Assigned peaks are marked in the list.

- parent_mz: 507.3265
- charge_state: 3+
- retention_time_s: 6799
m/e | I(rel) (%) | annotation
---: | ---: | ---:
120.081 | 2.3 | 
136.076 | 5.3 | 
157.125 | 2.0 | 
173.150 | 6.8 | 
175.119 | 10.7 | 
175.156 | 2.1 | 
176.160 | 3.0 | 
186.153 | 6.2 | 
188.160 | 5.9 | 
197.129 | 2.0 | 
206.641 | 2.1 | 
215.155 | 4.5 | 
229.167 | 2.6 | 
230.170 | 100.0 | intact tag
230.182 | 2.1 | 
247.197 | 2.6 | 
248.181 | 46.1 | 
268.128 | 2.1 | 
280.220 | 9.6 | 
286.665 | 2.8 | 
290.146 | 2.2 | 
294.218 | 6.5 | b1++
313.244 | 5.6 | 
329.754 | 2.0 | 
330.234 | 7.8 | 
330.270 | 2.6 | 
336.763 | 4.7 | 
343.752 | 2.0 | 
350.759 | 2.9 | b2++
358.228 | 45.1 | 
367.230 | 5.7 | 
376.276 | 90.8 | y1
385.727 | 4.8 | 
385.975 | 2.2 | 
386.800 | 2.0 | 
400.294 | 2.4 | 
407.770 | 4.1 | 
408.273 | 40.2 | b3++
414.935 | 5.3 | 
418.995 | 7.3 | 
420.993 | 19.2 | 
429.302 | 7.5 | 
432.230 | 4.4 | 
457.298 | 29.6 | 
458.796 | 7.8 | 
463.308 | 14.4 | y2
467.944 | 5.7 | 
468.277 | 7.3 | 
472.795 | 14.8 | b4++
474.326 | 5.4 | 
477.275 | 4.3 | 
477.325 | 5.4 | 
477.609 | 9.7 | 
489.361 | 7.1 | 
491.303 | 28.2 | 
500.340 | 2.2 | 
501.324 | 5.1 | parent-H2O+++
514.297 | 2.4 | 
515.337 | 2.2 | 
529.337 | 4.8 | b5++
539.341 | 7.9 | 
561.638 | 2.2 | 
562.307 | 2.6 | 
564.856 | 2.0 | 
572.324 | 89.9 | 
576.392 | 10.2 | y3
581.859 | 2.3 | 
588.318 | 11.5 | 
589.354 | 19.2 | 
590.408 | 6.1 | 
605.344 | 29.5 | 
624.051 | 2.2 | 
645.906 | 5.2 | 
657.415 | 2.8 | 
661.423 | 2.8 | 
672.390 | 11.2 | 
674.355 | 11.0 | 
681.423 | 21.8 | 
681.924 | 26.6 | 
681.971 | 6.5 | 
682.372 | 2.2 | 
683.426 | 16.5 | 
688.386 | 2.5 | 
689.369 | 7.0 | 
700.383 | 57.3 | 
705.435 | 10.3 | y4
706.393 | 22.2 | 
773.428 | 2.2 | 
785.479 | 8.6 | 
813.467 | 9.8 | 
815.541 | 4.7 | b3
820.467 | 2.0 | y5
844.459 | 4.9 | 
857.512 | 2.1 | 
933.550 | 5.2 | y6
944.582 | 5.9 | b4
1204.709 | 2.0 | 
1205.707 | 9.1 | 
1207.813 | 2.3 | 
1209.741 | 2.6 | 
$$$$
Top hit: (+229.16)-K(+229.16)LN(+0.98)EISK(+229.16)
Confidence: likely
Other candidates: (+229.16)-K(+229.16)LN(+0.98)ELSK(+229.16) - unlikely
I/L variants: identical fragment masses.
Neutral mass: 1518.958 Da

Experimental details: Sample from Homo sapiens. Recorded for this sample: material: lung tissue; clinical group: never-smoker lung adenocarcinoma without EGFR or ALK alteration; extract: tryptic peptides, high-pH reversed-phase fraction, global proteome; fraction: 8. Digest: trypsin. How were the spectra acquired? On Q Exactive, using HCD.